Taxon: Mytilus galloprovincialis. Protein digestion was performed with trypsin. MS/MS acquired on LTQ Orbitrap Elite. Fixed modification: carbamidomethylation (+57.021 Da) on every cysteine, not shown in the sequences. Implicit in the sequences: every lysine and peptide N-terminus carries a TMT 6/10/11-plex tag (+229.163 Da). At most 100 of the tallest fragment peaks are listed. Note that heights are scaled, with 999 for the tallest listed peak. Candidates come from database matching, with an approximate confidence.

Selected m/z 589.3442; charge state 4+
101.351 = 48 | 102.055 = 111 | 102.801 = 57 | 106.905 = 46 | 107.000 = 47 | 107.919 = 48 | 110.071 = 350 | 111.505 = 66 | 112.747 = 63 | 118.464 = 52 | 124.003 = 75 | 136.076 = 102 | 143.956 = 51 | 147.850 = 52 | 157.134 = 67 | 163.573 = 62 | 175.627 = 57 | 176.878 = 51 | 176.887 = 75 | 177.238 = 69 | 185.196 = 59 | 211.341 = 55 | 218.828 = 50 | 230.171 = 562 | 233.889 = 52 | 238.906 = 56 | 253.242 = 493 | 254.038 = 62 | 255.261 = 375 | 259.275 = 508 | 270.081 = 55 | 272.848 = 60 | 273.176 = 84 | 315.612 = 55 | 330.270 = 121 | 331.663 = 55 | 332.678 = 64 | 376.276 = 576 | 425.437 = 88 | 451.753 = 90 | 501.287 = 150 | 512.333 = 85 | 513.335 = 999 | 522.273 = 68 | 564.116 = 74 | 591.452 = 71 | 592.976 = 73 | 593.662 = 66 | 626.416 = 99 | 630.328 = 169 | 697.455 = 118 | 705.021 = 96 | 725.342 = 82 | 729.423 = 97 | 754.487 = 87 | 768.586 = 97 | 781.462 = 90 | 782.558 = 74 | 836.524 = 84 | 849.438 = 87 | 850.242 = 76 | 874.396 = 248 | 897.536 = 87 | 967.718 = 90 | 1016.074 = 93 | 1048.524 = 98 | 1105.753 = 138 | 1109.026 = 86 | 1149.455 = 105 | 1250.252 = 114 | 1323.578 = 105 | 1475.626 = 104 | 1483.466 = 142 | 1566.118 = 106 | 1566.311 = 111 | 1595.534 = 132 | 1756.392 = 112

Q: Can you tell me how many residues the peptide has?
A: Its length is 15 residues.

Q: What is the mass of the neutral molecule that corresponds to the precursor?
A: 2353.348 Da. Working: subtract the proton mass 1.00728 from the m/z, then multiply by 4.

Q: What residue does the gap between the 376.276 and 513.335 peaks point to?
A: The gap is 137.059, which matches histidine (H), residue mass 137.059.

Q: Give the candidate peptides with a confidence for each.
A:
#1 AAEEEDKLLAEAIHK (prob. 99%)

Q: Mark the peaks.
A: y1 +K 376.276, y2 +H 513.335, y3 +I 626.416, y4 +A 697.455, y6 +AE 897.536, b3 +AAE 501.287, b4 +E 630.328, b6 +ED 874.396, E immonium 102.055, H immonium 110.071, whole tag 230.171

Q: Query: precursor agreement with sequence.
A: The m/z should be 589.3438 in theory, so the error is +0.7 ppm.

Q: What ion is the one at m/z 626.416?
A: m/z 626.416 is identified as y3, representing the last 3 residues (IHK), charge 1+.

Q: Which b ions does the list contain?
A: b3, b4 and b6.

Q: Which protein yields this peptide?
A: DNA damage-inducible protein 1 (MGAL_10B029924, A0A8B6DRG1), residues 187 to 201 (not unique: other genes encoding it, 1).